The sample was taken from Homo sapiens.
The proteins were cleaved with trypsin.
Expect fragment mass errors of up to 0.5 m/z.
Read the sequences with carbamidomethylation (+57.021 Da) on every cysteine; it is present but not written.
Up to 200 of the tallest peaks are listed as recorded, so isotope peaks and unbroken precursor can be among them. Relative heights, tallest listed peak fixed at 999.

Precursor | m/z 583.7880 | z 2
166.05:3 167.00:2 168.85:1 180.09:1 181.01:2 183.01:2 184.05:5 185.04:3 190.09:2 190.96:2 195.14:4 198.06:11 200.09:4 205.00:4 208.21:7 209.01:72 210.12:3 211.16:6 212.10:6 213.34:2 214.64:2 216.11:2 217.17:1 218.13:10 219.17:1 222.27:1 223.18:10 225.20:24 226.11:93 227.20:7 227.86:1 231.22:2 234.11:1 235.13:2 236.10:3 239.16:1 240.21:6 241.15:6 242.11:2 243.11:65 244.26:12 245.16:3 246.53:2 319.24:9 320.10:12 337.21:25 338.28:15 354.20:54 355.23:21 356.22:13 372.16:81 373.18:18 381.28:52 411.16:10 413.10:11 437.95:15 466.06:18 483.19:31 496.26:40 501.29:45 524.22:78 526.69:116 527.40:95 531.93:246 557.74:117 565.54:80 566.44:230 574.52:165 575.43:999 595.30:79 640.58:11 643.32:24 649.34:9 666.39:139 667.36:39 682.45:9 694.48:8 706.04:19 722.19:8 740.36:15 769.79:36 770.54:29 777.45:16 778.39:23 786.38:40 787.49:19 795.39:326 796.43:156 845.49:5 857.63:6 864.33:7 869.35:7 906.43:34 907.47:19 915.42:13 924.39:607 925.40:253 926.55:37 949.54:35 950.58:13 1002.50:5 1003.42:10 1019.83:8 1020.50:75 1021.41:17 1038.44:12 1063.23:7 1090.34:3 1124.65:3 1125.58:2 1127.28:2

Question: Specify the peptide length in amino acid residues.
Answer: 10 residues in total.

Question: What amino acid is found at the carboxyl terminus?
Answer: Lysine, i.e. K.

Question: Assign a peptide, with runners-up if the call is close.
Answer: NKEEAAE(me)YAK (90%)

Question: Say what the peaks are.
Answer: [(225.20, "b2-H2O"), (226.11, "b2-NH3"), (243.11, "b2"), (354.20, "b3-H2O"), (372.16, "b3"), (373.18, "b3 13C"), (381.28, "y3"), (483.19, "b4-H2O"), (501.29, "b4"), (524.22, "y4"), (526.69, "y9^2+"), (574.52, "p-H2O^2+"), (595.30, "y5"), (643.32, "b6"), (666.39, "y6"), (667.36, "y6 13C"), (778.39, "y7-NH3"), (786.38, "b7"), (787.49, "b7 13C"), (795.39, "y7"), (796.43, "y7 13C"), (906.43, "y8-H2O"), (907.47, "y8-H2O 13C"), (924.39, "y8"), (925.40, "y8 13C"), (949.54, "b8"), (950.58, "b8 13C"), (1020.50, "b9"), (1021.41, "b9 13C")]

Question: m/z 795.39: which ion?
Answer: m/z 795.39 is assigned as y7, that is, the last 7 residues (EAAEYAK), charge 1+.

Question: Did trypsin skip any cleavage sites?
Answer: 1 in total, after K2.

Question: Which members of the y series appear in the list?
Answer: y3, y4, y5, y6, y7, y8 and y9.

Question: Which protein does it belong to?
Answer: Small ribosomal subunit protein eS6 (RPS6, P62753), residues 202 to 211.